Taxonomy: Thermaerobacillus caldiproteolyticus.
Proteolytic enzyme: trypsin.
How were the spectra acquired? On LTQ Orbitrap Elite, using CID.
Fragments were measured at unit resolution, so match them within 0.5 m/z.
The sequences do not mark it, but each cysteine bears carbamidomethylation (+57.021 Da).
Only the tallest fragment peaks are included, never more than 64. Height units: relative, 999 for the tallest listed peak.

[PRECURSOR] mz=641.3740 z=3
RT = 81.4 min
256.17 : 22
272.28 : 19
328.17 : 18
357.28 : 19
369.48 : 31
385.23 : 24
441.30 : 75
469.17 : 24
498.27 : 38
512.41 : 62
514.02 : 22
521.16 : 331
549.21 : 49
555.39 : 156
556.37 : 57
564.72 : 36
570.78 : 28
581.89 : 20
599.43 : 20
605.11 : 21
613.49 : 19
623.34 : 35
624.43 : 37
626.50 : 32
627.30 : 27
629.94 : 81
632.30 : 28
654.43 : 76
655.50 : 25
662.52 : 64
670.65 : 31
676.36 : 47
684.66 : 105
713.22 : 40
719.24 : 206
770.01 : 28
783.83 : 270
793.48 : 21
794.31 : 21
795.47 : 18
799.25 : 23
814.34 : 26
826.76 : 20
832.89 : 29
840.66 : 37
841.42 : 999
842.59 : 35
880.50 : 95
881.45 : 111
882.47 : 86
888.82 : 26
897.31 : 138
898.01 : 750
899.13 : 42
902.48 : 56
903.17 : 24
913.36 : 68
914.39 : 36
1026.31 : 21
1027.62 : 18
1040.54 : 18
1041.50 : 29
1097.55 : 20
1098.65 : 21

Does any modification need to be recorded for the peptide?
No modification to report.

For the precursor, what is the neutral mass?
Using (m/z − 1.00728) × 3, the mass is 1921.100 Da.

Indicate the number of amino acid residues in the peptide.
17 residues in total.

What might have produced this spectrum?
KIDEIRPLSSEVGLLPR
How sure: confident, 99%

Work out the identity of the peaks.
272.28 y2; 357.28 b3; 385.23 y3; 498.27 y4; 555.39 y5; 556.37 y5 M+1; 599.43 b5; 654.43 y6; 655.50 y6 M+1; 662.52 y12²⁺; 684.66 b12²⁺; 719.24 y13²⁺; 783.83 y14²⁺; 841.42 y15²⁺; 898.01 y16²⁺

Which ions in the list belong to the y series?
y2, y3, y4, y5, y6, y12, y13, y14, y15 and y16.